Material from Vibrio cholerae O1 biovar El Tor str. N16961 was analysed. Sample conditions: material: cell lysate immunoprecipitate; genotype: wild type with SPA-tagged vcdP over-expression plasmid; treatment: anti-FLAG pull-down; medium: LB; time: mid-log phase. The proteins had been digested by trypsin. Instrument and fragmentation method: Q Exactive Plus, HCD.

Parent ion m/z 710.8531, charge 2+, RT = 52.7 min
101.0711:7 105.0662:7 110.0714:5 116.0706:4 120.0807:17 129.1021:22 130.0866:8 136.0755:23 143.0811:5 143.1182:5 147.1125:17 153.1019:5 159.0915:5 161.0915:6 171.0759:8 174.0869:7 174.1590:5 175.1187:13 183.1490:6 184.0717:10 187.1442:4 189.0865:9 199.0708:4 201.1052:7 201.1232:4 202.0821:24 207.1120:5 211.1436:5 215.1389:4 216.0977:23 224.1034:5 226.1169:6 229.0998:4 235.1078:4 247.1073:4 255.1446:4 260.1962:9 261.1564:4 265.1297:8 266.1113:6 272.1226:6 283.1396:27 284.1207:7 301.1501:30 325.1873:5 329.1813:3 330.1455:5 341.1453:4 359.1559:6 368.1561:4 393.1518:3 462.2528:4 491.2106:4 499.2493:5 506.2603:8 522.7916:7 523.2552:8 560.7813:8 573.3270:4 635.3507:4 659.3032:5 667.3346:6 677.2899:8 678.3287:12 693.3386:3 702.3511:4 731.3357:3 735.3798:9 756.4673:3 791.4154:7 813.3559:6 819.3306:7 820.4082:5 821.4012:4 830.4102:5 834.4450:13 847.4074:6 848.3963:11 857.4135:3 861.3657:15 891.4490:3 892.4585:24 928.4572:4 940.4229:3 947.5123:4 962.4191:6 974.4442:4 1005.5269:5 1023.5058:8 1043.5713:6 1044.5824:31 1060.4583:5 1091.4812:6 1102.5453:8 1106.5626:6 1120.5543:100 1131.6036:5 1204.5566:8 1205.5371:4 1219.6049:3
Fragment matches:
y1-H2O	129.1021
y1-NH3	130.0866
y1	147.1125
a2	174.0869
b2-H2O	184.0717
b2	202.0821
y2	260.1962
b3-H2O	283.1396
b3-NH3	284.1207
b3	301.1501
int PMT	330.1455
y4	462.2528
y10²⁺	560.7813
int PMTLSE	659.3032
y6	678.3287
y7	791.4154
b8	830.4102
y8	892.4585
y9	1023.5058
y10-H2O	1102.5453
y10	1120.5543
Sequence: NSVPMTLSESDLK
Certainty: 0.99
Mods: none
Elemental formula: C59H101N15O23S
Mass error: +0.1 ppm
Cleavages seen: 10 of 12
Source protein: Pantothenate kinase (coaA, Q9KV38)
Protein positions: 22-34
Species: Vibrio cholerae
Residues the ladder does not order: N1-S2, S10-D11